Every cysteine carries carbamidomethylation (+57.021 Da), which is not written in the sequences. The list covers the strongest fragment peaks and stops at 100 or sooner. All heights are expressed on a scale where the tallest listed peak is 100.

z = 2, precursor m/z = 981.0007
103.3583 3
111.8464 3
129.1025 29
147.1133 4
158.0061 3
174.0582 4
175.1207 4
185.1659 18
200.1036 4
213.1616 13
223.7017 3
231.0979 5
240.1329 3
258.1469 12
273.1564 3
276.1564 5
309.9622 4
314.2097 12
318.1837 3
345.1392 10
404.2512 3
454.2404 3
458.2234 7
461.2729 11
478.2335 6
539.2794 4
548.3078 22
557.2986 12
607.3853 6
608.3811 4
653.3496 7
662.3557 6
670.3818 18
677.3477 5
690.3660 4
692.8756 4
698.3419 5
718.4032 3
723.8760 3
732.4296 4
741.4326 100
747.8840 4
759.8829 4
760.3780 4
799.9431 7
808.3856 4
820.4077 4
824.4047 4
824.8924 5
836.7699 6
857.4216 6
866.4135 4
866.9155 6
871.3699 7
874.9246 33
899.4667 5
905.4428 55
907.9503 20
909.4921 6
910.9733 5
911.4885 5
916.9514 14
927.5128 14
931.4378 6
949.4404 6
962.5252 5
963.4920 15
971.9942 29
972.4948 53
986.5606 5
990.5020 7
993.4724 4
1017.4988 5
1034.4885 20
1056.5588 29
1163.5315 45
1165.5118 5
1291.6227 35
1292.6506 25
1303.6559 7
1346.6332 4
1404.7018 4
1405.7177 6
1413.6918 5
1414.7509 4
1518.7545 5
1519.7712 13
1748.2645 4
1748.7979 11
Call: LVTENLKEEPMESGKEK
Probability: 0.99
Modifications: none; Bond coverage: 15 of 16; Protein match: Anoctamin-10 (ANO10, Q9NW15); Residues: 642-658; Protein's organism: Homo sapiens; Stretches of unproven order: L1-V2
Peak identities: 905.4428: y8 | 972.4948: precursor-NH3++ | 1163.5315: y10 | 1291.6227: y11 | 874.9246: y15++ | 129.1025: y1-H2O | 971.9942: precursor-H2O++ | 1056.5588: b9 | 548.3078: y5 | 1034.4885: y9 | 907.9503: b16++ | 185.1659: a2 | 670.3818: b6 | 927.5128: b8 | 213.1616: b2 | 557.2986: b5 | 258.1469: y2-H2O | 314.2097: b3 | 461.2729: y4 | 345.1392: internal TEN | 458.2234: internal TENL | 653.3496: b6-NH3 | 866.9155: y15-NH3++ iso1 | 276.1564: y2 | 1518.7545: y13 | 1413.6918: b12 | 698.3419: b12-H2O++ | 231.0979: internal TE | 677.3477: y6 | 1404.7018: y12 | 760.3780: y13++ iso1 | 759.8829: y13++ | 147.1133: y1 | 866.4135: y15-NH3++ | 808.3856: y7 | 824.4047: y14++ | 539.2794: b5-H2O | 273.1564: internal SGK | 404.2512: y3

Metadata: Sample: Homo sapiens. Sample details: strain: HCC1937; material: cells; extract: HLA class I bound peptides (immunoprecipitation); method: Q Exactive. The peptide ions were fragmented by HCD.